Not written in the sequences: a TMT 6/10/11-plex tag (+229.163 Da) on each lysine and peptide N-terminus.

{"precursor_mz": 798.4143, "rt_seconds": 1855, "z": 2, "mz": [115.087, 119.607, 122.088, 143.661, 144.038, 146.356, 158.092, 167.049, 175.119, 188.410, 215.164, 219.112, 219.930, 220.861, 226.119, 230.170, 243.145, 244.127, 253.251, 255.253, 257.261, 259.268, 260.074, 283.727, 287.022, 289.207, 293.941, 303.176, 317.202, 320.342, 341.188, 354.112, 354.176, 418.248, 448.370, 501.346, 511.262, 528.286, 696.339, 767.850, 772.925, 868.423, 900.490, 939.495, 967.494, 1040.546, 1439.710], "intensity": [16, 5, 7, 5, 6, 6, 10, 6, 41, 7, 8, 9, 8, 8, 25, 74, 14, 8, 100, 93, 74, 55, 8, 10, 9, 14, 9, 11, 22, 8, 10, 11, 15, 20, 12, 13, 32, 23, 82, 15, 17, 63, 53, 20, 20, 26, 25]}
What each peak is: y1 (175.119), y2 (303.176), y4 (528.286), y8 (900.490), b1 (317.202), b2 (418.248), b4 (696.339), b6 (868.423), b7 (967.494), y1-NH3 (158.092), y4-NH3 (511.262), a1 (289.207), a7 (939.495), int(PQQ) (354.176), tag ion (230.170)
Peptide matches:
1) STYDTAVTPQQR | almost certain
Molecular formula: C65[13C]4H111N18[15N]O24
Precursor error: -0.8 ppm
Share of listed intensity explained: 44%
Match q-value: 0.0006
Protein: Oleosin (KIW84_035287, A0A9D4Y0S6)
Protein positions: 18-29
Organism: Pisum sativum
Neutral mass: 1594.814 Da

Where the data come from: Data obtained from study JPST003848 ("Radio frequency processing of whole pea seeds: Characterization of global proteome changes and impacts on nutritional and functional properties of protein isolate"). Material from Lathyrus oleraceus subsp. oleraceus was analysed. Sample conditions: material: seed protein isolate. The proteins had been digested by trypsin. The instrument used was Q Exactive.